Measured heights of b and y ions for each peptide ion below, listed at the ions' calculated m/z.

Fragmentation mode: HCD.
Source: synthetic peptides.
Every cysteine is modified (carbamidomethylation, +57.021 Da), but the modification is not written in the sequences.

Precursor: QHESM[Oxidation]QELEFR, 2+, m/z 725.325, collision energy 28
  175.12 <27> y1
  266.12 <47> b2
  322.19 <93> y2
  395.17 <27> b3
  451.23 <40> y3
  564.31 <40> y4
  661.30 <60> y10^2
  693.36 <47> y5
  821.42 <40> y6
  968.45 <27> y7
  1055.48 <80> y8
  1184.53 <100> y9

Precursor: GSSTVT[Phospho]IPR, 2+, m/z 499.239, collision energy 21
  145.06 <17> b2
  175.12 <6> y1
  272.17 <100> y2
  333.14 <9> b4
  333.17 <7> y5^2
  383.70 <23> y6^2
  385.26 <20> y3
  427.21 <88> y7^2
  470.73 <10> y8^2
  566.27 <46> y4
  665.34 <43> y5
  766.39 <42> y6
  853.42 <36> y7

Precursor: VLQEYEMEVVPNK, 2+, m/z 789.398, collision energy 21
  147.11 <1> y1
  213.16 <9> b2
  261.16 <2> y2
  341.22 <10> b3
  358.21 <100> y3
  457.28 <26> y4
  470.26 <8> b4
  556.35 <5> y5
  633.32 <6> b5
  683.32 <28> y11^2
  685.39 <6> y6
  739.86 <5> y12^2
  762.37 <5> b6
  816.43 <9> y7
  893.41 <5> b7
  945.47 <14> y8
  1022.45 <11> b8
  1108.53 <16> y9
  1121.52 <28> b9
  1220.59 <33> b10
  1237.58 <16> y10
  1365.64 <8> y11

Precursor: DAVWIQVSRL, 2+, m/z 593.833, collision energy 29
  132.10 <2> y1
  187.07 <35> b2
  286.14 <37> b3
  288.20 <5> y2
  358.23 <2> y6^2
  375.24 <16> y3
  451.27 <9> y7^2
  472.22 <26> b4
  474.30 <22> y4
  500.80 <3> y8^2
  585.30 <9> b5
  602.36 <94> y5
  713.36 <2> b6
  715.45 <90> y6
  812.43 <1> b7
  901.53 <100> y7
  1000.59 <7> y8

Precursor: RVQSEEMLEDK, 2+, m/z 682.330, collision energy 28
  147.11 <41> y1
  256.18 <2> b2
  262.14 <91> y2
  365.18 <4> b6^2
  384.24 <7> b3
  391.18 <24> y3
  430.70 <3> b7^2
  471.27 <2> b4
  487.24 <2> b8^2
  504.27 <14> y4
  600.31 <13> b5
  635.31 <12> y5
  729.35 <54> b6
  764.35 <7> y6
  860.39 <68> b7
  973.48 <62> b8
  980.42 <4> y8
  1102.52 <100> b9
  1108.48 <2> y9
  1207.55 <2> y10
  1217.55 <69> b10

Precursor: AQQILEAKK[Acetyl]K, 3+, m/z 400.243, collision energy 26
  147.11 <16> y1
  200.10 <84> b2
  258.68 <51> y4^2
  317.22 <40> y2
  323.20 <14> y5^2
  328.16 <7> b3
  379.74 <85> y6^2
  436.28 <65> y7^2
  441.25 <6> b4
  445.31 <25> y3
  500.31 <79> y8^2
  516.35 <77> y4
  564.34 <15> y9^2
  645.39 <97> y5
  758.48 <100> y6
  871.56 <12> y7

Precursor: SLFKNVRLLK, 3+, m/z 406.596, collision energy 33
  147.11 <28> y1
  201.12 <20> b2
  260.20 <8> y2
  371.75 <9> y6^2
  373.28 <2> y3
  423.25 <16> b7^2
  435.80 <48> y7^2
  479.80 <3> b8^2
  509.33 <56> y8^2
  529.38 <9> y4
  565.87 <3> y9^2
  628.45 <17> y5
  742.49 <100> y6
  870.59 <13> y7

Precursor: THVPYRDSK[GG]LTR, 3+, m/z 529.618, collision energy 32
  175.12 <3> y1
  239.11 <34> b2
  338.18 <15> b3
  576.81 <2> y8^2
  625.34 <100> y9^2
  674.87 <64> y10^2
  718.42 <2> y5
  743.40 <2> y11^2
  833.45 <1> y6

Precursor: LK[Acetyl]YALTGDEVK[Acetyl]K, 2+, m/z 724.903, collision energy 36
  147.11 <11> y1
  284.20 <100> b2
  317.22 <74> y2
  416.29 <22> y3
  447.26 <24> b3
  518.30 <9> b4
  545.33 <17> y4
  660.36 <3> y5
  717.38 <31> y6
  818.43 <45> y7
  931.51 <25> y8
  1002.55 <40> y9
  1165.61 <51> y10